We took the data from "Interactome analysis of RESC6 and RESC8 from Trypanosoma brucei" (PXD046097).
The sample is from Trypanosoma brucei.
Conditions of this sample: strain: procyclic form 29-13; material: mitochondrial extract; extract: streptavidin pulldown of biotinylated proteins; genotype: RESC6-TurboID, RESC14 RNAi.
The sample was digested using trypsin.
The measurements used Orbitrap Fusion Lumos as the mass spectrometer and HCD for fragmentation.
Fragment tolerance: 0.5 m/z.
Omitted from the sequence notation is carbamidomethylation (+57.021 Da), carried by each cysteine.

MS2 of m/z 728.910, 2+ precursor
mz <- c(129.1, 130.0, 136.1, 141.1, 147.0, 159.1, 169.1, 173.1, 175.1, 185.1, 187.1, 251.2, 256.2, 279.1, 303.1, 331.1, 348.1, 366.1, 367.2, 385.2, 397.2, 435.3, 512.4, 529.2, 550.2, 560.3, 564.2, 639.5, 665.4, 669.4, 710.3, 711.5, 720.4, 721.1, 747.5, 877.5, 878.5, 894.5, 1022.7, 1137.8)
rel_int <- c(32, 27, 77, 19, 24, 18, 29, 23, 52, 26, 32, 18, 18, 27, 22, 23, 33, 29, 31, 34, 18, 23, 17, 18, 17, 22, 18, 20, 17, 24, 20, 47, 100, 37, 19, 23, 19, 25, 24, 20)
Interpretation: YRDKFLFGAIAR (very high)
Mods: none
Monoisotopic mass: 1455.7987 Da
Protein's organism: Trypanosoma brucei
Observed mass: 1455.805 Da
Order not fixed by the main ion series: Y1-R2, L6-A11
Fragment annotation:
| m/z | ion |
|---|---|
| 175.1 | y1 |
| 303.1 | b2-NH3 |
| 435.3 | b3 |
| 710.3 | b5 |
| 747.5 | y7 |
| 877.5 | y8-NH3 |
| 894.5 | y8 |
| 1022.7 | y9 |
| 1137.8 | y10 |